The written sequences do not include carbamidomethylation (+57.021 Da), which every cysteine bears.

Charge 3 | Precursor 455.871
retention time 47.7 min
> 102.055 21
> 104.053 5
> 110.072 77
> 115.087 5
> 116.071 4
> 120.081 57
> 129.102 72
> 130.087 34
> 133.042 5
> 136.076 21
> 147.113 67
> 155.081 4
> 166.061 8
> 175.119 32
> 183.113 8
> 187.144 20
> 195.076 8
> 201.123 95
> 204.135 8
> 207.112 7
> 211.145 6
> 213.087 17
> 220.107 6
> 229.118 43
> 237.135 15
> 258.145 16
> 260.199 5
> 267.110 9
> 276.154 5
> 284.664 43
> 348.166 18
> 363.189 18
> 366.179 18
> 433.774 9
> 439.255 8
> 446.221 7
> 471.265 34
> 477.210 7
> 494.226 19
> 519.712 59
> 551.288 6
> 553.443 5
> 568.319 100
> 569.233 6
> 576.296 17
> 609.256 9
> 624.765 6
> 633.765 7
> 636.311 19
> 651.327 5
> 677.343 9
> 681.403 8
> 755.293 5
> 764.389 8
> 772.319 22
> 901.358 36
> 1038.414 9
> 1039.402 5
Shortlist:
- VEVHEYDMSEK (prob. 0.99)
Backbone bonds with an ion: 10 of 10
Measured neutral mass: 1364.591 Da
Fragment assignments:
> 102.055 21 <E immonium>
> 104.053 5 <M immonium>
> 110.072 77 <H immonium>
> 115.087 5 <unknown>
> 116.071 4 <unknown>
> 120.081 57 <unknown>
> 129.102 72 <y1-H2O>
> 130.087 34 <y1-NH3>
> 133.042 5 <unknown>
> 136.076 21 <Y immonium>
> 147.113 67 <y1>
> 155.081 4 <unknown>
> 166.061 8 <unknown>
> 175.119 32 <unknown>
> 183.113 8 <unknown>
> 187.144 20 <unknown>
> 195.076 8 <unknown>
> 201.123 95 <a2>
> 204.135 8 <unknown>
> 207.112 7 <unknown>
> 211.145 6 <unknown>
> 213.087 17 <unknown>
> 220.107 6 <unknown>
> 229.118 43 <b2>
> 237.135 15 <int. VH>
> 258.145 16 <y2-H2O>
> 260.199 5 <unknown>
> 267.110 9 <int. HE>
> 276.154 5 <y2>
> 284.664 43 <unknown>
> 348.166 18 <int. EVH-H2O>
> 363.189 18 <y3>
> 366.179 18 <int. EVH>
> 433.774 9 <unknown>
> 439.255 8 <unknown>
> 446.221 7 <unknown>
> 471.265 34 <unknown>
> 477.210 7 <unknown>
> 494.226 19 <y4>
> 519.712 59 <y8++>
> 551.288 6 <unknown>
> 553.443 5 <unknown>
> 568.319 100 <unknown>
> 569.233 6 <unknown>
> 576.296 17 <unknown>
> 609.256 9 <y5>
> 624.765 6 <y10-H2O++>
> 633.765 7 <y10++>
> 636.311 19 <unknown>
> 651.327 5 <unknown>
> 677.343 9 <unknown>
> 681.403 8 <unknown>
> 755.293 5 <y6-NH3>
> 764.389 8 <unknown>
> 772.319 22 <y6>
> 901.358 36 <y7>
> 1038.414 9 <y8>
> 1039.402 5 <unknown>

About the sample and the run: The digesting enzyme was trypsin. The instrument was Q Exactive.